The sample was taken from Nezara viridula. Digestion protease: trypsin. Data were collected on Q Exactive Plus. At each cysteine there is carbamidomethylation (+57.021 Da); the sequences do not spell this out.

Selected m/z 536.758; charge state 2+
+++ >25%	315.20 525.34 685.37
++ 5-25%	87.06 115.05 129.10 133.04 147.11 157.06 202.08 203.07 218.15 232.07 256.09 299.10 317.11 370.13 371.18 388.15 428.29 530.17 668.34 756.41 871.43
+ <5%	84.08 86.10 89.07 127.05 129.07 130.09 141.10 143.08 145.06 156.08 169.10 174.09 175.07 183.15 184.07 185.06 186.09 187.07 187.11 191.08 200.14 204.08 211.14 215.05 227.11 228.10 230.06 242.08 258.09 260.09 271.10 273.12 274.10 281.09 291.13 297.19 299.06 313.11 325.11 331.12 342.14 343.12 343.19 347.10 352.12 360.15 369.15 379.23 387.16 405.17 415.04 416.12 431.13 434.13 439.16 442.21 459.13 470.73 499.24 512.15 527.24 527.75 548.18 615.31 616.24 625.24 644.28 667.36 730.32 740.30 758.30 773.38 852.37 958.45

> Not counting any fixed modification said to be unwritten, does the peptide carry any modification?
The answer is no.

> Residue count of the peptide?
Residue count: 11.

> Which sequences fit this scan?
1. GGSDACPLPAK: 0.99

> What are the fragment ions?
84.08  Imm-K-NH3
86.10  Imm-L/I
87.06  a2
115.05  b2
127.05  internal-GS-H2O
129.10  y1-H2O
130.09  y1-NH3
133.04  Imm-C(cam)
141.10  internal-PA-CO
145.06  internal-GS
147.11  y1
169.10  internal-PA
174.09  a3
175.07  internal-SD-CO
183.15  internal-PL-CO
184.07  b3-H2O
185.06  internal-SD-H2O
187.07  internal-DA
200.14  y2-H2O
202.08  b3
203.07  internal-SD
204.08  internal-AC-CO
211.14  internal-PL
218.15  y2
232.07  internal-AC
242.08  internal-GSD-H2O
256.09  internal-SDA-H2O
258.09  internal-CP
260.09  internal-GSD
274.10  internal-SDA
297.19  y3-H2O
299.10  b4-H2O
315.20  y3
317.11  b4
331.12  internal-GSDA
343.19  y6++
347.10  internal-DAC
360.15  a5
370.13  b5-H2O
371.18  internal-CPL
379.23  internal-PLPA
388.15  b5
428.29  y4
434.13  internal-SDAC
442.21  internal-ACPL
470.73  y9-H2O++
499.24  y10-H2O++
525.34  y5
527.75  precursor-H2O++
530.17  b6-H2O
548.18  b6
668.34  y6-NH3
685.37  y6
740.30  b8-H2O
756.41  y7
871.43  y8

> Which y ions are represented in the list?
y1, y2, y3, y4, y5, y6, y7 and y8.

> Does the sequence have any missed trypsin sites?
Zero.

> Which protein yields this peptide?
Elongation factor 1-beta (NEZAVI_LOCUS13767, A0A9P0HPP7), residues 84 to 94.

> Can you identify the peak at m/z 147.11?
m/z 147.11 represents y1, namely the last residue (K), charge 1+.